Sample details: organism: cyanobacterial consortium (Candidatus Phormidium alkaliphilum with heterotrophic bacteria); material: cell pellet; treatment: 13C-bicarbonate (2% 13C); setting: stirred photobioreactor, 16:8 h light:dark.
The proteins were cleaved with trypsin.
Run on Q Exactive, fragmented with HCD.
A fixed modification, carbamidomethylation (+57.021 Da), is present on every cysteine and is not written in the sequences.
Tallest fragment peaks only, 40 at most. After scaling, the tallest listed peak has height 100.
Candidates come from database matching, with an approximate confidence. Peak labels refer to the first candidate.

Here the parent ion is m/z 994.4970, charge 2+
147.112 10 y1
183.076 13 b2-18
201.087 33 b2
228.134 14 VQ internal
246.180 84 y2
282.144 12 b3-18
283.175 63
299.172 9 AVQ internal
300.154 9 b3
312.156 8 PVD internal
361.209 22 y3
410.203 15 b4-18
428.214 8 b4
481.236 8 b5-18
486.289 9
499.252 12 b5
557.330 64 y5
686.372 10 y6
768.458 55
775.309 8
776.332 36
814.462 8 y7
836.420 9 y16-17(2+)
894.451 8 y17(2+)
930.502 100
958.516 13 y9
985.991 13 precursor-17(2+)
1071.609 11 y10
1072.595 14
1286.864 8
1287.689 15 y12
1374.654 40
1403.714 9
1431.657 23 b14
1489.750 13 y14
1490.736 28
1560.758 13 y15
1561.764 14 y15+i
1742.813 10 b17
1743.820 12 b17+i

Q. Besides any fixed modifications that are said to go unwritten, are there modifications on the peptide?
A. Modifications to report: none.

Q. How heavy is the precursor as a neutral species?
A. First m/z − 1.00728, then × 2: 1986.979 Da.

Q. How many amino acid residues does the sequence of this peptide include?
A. The peptide is 19 residues long.

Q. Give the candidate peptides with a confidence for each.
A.
#1 EAVQASDTDLGSKEPVDVK - confident, 99%

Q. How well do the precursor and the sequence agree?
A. m/z calculated: 994.4946. Resulting error: +2.4 ppm.

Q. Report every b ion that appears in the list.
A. b2, b3, b4, b5, b14 and b17.

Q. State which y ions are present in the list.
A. y1, y2, y3, y5, y6, y7, y9, y10, y12, y14, y15 and y17.